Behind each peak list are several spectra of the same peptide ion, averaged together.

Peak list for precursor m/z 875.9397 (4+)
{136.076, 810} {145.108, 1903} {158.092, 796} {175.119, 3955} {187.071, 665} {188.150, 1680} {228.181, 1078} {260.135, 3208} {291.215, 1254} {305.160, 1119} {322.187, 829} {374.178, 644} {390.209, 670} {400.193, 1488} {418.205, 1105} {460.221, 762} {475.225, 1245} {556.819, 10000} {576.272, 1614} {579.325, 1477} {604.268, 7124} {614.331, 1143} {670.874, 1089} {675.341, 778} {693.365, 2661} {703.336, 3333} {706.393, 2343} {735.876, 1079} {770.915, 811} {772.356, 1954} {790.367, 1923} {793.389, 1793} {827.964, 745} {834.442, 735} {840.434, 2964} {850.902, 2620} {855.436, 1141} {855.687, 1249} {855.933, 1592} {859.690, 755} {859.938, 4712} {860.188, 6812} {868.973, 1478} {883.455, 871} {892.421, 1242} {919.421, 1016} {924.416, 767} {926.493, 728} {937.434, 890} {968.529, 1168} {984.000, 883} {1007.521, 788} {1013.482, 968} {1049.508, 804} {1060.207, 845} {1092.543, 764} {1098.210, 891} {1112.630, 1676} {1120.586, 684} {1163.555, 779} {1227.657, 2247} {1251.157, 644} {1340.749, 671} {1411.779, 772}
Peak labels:
tag ion: 145.11
y1-NH3: 158.09
y1: 175.12
int(GE): 187.07
b1: 260.14
y2-NH3: 305.16
y2: 322.19
a3: 390.21
b3-H2O: 400.19
b3: 418.21
b4: 475.23
y8^2: 556.82
a5: 576.27
y5: 579.33
b5: 604.27
y9^2: 614.33
y10^2: 670.87
a6: 675.34
y6: 693.37
b6: 703.34
y11^2: 706.39
b11^2: 735.88
y12^2: 770.92
b7-H2O: 772.36
b7: 790.37
b12^2: 793.39
y7: 840.43
b13^2: 850.90
y19^3: 855.44
precursor-CH4SO^4: 859.94
precursor-CH4SO^4 iso1: 860.19
b8-H2O: 919.42
b14^2: 924.42
b8: 937.43
y8: 1112.63
y9: 1227.66
y10: 1340.75
y11: 1411.78
Peptide: [iTRAQ4plex]-DGTGEVSFFNK[iTRAQ4plex]DDM[Oxidation]LEAIDK[iTRAQ4plex]FNGSIFR (prob. 99%)
Molecular formula: C147[13C]9H238N37[15N]3O49S
Calculated monoisotopic mass: 3499.7295 Da
Share of listed intensity explained: 77%

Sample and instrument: The sample originates from Plasmodium falciparum. Spectra were acquired by HCD fragmentation.